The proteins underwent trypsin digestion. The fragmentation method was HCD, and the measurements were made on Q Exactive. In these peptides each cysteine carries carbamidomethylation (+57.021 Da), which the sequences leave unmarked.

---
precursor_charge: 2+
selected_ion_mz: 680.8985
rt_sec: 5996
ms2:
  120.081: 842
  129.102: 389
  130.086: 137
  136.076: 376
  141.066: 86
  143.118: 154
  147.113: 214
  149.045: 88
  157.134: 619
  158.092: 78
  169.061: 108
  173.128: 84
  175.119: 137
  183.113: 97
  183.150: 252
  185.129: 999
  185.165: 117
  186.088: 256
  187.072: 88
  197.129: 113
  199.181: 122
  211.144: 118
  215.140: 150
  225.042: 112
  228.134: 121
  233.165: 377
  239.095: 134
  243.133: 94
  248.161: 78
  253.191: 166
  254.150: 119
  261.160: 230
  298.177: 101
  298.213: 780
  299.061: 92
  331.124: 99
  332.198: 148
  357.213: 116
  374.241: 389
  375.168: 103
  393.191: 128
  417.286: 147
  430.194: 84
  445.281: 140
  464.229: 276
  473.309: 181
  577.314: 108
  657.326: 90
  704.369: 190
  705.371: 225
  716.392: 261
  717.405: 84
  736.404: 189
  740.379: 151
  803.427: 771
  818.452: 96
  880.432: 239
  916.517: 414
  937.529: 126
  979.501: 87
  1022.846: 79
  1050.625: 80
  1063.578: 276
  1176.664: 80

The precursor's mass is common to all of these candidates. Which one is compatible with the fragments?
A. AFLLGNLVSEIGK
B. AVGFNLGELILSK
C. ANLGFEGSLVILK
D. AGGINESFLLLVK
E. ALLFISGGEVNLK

ALLFISGGEVNLK, labeled E.

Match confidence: 99%
Fragment annotation: immonium F (120.08), y1-18 (129.10), y1-17 (130.09), y1 (147.11), a2 (157.13), internal GE-18 (169.06), b2 (185.13), internal GE (187.07), internal NL (228.13), internal LF-28 (233.17), internal LF (261.16), b3 (298.21), internal SGGE (331.12), y3-17 (357.21), y3 (374.24), a4 (417.29), b4 (445.28), y4 (473.31), y7 (716.39), y8 (803.43), y9 (916.52), y10 (1063.58), y11 (1176.66)